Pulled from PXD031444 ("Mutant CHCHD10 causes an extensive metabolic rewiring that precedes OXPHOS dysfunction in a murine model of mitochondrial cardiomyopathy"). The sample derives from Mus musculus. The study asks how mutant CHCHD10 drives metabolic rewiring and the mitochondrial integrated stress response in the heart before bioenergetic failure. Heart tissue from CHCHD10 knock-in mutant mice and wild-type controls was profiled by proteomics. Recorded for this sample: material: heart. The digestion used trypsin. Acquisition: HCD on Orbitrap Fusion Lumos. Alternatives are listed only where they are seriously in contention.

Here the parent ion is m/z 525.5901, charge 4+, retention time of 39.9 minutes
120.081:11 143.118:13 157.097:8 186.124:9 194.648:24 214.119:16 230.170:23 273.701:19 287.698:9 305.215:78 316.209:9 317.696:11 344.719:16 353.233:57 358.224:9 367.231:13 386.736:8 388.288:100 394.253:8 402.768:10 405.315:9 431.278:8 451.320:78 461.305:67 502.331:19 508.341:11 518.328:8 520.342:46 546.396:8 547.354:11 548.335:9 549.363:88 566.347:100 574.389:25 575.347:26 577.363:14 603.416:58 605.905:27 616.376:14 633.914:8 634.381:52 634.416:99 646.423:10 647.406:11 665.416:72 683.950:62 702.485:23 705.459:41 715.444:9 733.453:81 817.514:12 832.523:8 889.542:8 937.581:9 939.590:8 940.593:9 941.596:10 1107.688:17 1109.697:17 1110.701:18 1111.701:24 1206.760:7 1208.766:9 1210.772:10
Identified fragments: 451.320 [y_1], 566.347 [y_2], 665.416 [y_3], 549.363 [y_4²⁺], 605.905 [y_5²⁺], 634.416 [y_6²⁺], 683.950 [y_7²⁺], 520.342 [b_2], 577.363 [b_3], 634.381 [b_4], 317.696 [b_4²⁺], 733.453 [b_5], 367.231 [b_5²⁺], 832.523 [b_6], 889.542 [b_7], 548.335 [y_2-H2O], 647.406 [y_3-H2O], 502.331 [b_2-H2O], 616.376 [b_4-H2O], 715.444 [b_5-H2O], 358.224 [b_5-H2O²⁺], 705.459 [a_5], 157.097 [int(GV)], 214.119 [int(GGV)], 546.396 [int(IK[TMTpro])], 547.354 [int(K[TMTpro]GG)], 603.416 [int(GIK[TMTpro])], 646.423 [int(K[TMTpro]GGV)], 702.485 [int(VGIK[TMTpro])], 305.215 [cleaved tag]
Rank 1: SK[TMTpro]GGVVGIK[TMTpro]VDK[TMTpro]
ID confidence: 99%
Next best: -
Modifications: a TMTpro tag on K2, a TMTpro tag on K9 and a TMTpro tag on K12
Molecular formula: C76[13C]21H170N18[15N]6O25
Calculated monoisotopic mass: 2098.3296 Da
Intensity explained: 63%
Cleavages seen: 10 of 11